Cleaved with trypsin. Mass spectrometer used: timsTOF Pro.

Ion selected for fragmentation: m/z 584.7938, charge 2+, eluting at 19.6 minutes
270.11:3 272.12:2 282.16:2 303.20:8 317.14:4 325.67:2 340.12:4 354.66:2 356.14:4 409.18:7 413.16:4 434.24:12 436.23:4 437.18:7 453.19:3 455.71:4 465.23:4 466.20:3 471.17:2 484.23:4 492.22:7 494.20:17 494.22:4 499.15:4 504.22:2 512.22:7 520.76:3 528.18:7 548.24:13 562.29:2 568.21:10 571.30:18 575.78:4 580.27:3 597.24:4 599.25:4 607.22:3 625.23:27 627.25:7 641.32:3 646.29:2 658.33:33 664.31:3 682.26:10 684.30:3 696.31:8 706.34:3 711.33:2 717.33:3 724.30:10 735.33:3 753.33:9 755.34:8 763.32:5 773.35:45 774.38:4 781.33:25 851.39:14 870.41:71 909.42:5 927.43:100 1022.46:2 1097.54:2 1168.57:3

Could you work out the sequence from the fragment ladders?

The neutral mass calculated from the precursor m/z 584.7938 and charge 2+ is 1167.573 Da.

y series, C-terminal end first, starting from the mass of water plus a proton (19.018):
y 303.20: +284.18 = a gap that may be K + R (this step gives no order)
y 434.24: +131.04 = M
y 571.30: +137.06 = H
y 658.33: +87.03 = S
y 773.35: +115.02 = D
y 870.41: +97.06 = P
y 927.43: +57.02 = G
y 1097.54: +170.11 = a gap that may be A + V, or G + L/I (this step gives no order)
Subtracting the last y ion from MH+: 71.04 = A

b series, reading in from the N-terminus, initial value a proton (1.007):
b 735.33: +734.32 = a gap, left open
b 1022.46: +287.13 = a gap that may be M + R, or T + W (this step gives no order)
Last b ion to MH+ minus water: 128.11 = K

Given the precursor mass, the b ion at 1022.46 and the y ion at 303.20 break bonds that are 156.07 apart: a gap that may be G + V (this step gives no order)

Partial sequence: A{170.11}GPDSHM{156.07}K.

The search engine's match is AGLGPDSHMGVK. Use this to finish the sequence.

170.11: GL, 170.106 by calculation
156.07: GV, 156.090 by calculation
Whole peptide: calculated 1167.571 Da, measured 1167.573.

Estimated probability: 0.99
Annotated peaks:
| m/z | ion |
|---|---|
| 927.43 | y9 |
| 870.41 | y8 |
| 773.35 | y7 |
| 658.33 | y6 |
| 625.23 | int. PDSHMG |
| 571.30 | y5 |
| 434.24 | y4 |
| 568.21 | int. PDSHM |
| 755.34 | y7-H2O |
| 303.20 | y3 |
| 437.18 | int. PDSH |
| 909.42 | y9-H2O |
| 413.16 | int. SHMG |
| 455.71 | y9-NH3++ |
| 575.78 | prec-H2O++ |
| 356.14 | int. SHM |
| 340.12 | int. DSH |
| 1168.57 | prec |
| 580.27 | b7-H2O |
| 735.33 | b8 |
| 717.33 | b8-H2O |
| 453.19 | b10-H2O++ |
| 520.76 | y10++ |
| 1022.46 | b11 |
| 1097.54 | y11 |
| 471.17 | int. DSHM |